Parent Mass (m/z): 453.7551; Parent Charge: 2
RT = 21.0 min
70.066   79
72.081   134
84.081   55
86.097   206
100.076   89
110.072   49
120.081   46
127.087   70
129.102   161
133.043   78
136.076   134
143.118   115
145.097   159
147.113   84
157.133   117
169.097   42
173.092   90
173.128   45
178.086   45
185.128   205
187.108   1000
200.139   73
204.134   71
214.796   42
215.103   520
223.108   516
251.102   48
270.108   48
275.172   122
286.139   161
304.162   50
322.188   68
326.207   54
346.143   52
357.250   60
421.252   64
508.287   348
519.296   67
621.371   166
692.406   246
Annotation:
mz,ion
187.108,a(2)
215.103,b(2)
508.287,y(4)
692.406,y(6)
86.097,L/I immonium
185.128,y(1)
621.371,y(5)
286.139,b(3)
72.081,V immonium
322.188,y(2)
421.252,y(3)
110.072,H immonium
Best match: DVALSVHR[Label:13C(6)15N(4)]
Match confidence: 0.99
Next best: nothing close
Modified residues: a heavy SILAC label on R8
Monoisotopic mass: 905.4958 Da
Observed mass: 905.496 Da
Order not fixed by the main ion series: D1-V2

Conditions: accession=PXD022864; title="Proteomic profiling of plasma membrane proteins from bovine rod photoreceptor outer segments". Species in the dataset: Bos taurus and Mus musculus. Conditions of this sample: material: retina serial section; section number: 6. For digestion, trypsin was used. MS/MS on Q Exactive HF, fragmentation by HCD.